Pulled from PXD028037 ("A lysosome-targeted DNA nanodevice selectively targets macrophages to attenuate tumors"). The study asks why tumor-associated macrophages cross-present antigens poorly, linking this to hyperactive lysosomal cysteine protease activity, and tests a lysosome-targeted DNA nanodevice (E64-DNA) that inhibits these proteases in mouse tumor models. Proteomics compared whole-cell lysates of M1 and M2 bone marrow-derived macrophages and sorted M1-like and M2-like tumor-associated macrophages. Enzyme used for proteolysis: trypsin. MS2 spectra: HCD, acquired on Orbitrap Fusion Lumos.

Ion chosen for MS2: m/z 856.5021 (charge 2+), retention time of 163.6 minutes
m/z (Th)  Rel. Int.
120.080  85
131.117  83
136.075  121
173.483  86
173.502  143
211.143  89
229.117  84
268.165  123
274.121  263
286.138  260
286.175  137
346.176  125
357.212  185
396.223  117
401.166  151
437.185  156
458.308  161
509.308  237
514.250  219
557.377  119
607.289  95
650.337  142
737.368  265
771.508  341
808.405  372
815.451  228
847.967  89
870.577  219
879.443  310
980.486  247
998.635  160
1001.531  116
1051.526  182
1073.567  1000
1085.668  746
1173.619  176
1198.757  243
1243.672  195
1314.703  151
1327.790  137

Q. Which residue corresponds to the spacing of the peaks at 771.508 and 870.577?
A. They sit 99.069 apart, and that matches valine (V) (residue mass 99.068).

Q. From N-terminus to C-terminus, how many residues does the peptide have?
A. 16 residues in total.

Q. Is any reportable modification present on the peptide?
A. The answer is no.

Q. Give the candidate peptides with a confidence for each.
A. IGDVEISQVTIVGIIR (high)

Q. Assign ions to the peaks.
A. [(458.308, "y4"), (557.377, "y5"), (771.508, "y7"), (870.577, "y8"), (998.635, "y9"), (1085.668, "y10"), (1198.757, "y11"), (1327.790, "y12"), (286.138, "b3"), (514.250, "b5"), (401.166, "int. GDVE")]
Likely also present: LC[Carbamidomethyl]YVALDFEQEM[Oxidation]ATAASSSSLEK (3+), giving b2 274.121, b3 437.185, b5 607.289, y6 650.337, y7 737.368, y8 808.405, y9 879.443, y10 980.486, y11 1051.526